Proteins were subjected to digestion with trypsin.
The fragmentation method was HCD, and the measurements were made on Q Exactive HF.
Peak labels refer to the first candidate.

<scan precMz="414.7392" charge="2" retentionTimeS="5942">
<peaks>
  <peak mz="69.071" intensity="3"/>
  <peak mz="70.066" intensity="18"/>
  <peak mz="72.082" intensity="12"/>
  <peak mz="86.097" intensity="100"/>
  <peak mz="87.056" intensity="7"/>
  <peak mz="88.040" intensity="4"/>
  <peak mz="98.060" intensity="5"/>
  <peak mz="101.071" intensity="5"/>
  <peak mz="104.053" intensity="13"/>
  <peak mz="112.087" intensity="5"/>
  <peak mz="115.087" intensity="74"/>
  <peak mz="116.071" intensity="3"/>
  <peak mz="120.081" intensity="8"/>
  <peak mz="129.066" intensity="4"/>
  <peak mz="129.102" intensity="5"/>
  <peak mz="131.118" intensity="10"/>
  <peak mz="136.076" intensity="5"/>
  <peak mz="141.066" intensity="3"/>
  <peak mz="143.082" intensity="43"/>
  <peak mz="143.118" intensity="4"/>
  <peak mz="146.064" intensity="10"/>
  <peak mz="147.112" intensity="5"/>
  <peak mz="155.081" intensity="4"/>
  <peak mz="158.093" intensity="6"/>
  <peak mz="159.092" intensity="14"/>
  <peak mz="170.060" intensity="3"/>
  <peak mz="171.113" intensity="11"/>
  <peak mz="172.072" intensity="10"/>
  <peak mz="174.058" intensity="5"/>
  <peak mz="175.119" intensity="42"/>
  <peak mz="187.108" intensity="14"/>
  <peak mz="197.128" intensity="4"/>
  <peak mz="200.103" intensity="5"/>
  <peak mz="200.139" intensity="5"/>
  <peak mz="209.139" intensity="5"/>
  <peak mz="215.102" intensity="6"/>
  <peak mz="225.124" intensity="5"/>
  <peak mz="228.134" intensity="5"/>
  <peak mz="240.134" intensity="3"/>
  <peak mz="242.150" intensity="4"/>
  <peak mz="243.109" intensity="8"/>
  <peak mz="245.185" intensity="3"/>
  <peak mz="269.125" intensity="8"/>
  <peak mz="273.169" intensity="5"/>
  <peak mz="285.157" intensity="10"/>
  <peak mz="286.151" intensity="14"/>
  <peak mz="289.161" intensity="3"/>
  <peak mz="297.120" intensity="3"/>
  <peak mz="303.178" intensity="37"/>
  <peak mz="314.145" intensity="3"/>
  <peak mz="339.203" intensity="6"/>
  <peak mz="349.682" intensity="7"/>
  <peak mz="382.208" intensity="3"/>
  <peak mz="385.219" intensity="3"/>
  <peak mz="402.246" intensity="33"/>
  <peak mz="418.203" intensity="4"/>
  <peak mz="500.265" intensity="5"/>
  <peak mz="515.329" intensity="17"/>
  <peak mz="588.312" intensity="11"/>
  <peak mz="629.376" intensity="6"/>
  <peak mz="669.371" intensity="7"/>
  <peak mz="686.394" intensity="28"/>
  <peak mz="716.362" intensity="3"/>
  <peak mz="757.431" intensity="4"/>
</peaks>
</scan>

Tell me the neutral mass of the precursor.
From (m/z − 1.00728) × 2 we get 827.464 Da.

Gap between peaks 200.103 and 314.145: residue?
The gap amounts to 114.042; the matching residue is asparagine (N) at residue mass 114.043.

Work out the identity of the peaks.
- y_1 +R, 175.119
- y_2 +Q, 303.178
- y_3 +V, 402.246
- y_4 +L, 515.329
- y_5 +N, 629.376
- y_6 +G, 686.394
- y_7 +A, 757.431
- b_2 +AA, 143.082
- b_3 +G, 200.103
- b_4 +N, 314.145
- y_1-17, 158.093
- y_2-17, 286.151
- y_3-17, 385.219
- y_6-17, 669.371
- b_4-17, 297.120
- a_2, 115.087
- int. AG, 129.066
- int. GN, 172.072
- int. NL-28, 200.139
- int. NL, 228.134
- int. AGN, 243.109
- int. GNL, 285.157
- imm(V), 72.082
- imm(L/I), 86.097
- imm(N), 87.056
- imm(Q), 101.071
- imm(R-17), 112.087

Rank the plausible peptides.
AAGNLVQR
Estimated probability: 99%
Lower-ranked matches: none